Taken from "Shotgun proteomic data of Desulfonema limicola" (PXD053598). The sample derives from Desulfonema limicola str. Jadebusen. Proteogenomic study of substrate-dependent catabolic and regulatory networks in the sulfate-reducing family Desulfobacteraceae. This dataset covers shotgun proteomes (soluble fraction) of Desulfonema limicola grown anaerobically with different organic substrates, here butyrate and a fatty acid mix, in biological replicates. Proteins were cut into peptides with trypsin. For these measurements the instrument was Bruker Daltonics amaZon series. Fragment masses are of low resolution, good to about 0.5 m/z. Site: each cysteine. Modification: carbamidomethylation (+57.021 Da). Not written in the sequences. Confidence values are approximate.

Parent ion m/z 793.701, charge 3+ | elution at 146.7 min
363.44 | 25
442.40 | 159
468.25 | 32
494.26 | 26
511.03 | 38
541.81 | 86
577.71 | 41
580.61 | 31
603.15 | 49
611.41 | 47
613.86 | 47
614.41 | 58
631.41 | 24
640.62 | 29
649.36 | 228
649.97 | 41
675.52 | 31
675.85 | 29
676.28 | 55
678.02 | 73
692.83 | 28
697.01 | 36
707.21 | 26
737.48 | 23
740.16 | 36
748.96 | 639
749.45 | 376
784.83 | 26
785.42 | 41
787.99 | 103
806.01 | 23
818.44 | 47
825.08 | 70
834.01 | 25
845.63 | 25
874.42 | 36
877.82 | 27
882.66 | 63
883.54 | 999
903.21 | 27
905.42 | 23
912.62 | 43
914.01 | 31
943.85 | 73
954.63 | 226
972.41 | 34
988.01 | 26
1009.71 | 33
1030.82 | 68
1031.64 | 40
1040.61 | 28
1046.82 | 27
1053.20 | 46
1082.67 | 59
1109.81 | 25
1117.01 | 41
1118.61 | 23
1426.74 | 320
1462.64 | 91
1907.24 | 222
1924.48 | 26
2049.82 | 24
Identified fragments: 363.44 = y3 | 494.26 = y4 | 883.54 = y7 | 442.40 = y7^2+ | 954.63 = y8 | 1082.67 = y10 | 541.81 = y10^2+ | 675.52 = y13^2+ | 1462.64 = y14 | 825.08 = y16^2+ | 1030.82 = b11 | 649.36 = b14^2+ | 678.02 = b15^2+ | 748.96 = b17^2+ | 943.85 = b20^2+ | 740.16 = b17-H2O^2+ | 787.99 = p-H2O^3+ | 1031.64 = b11 M+1
Likeliest peptide: MGGLGDSIADLPVAGAAPEYMSEK
Conf.: fairly high
Modified residues: none | Intensity explained: 57% | Neutral mass: 2378.081 Da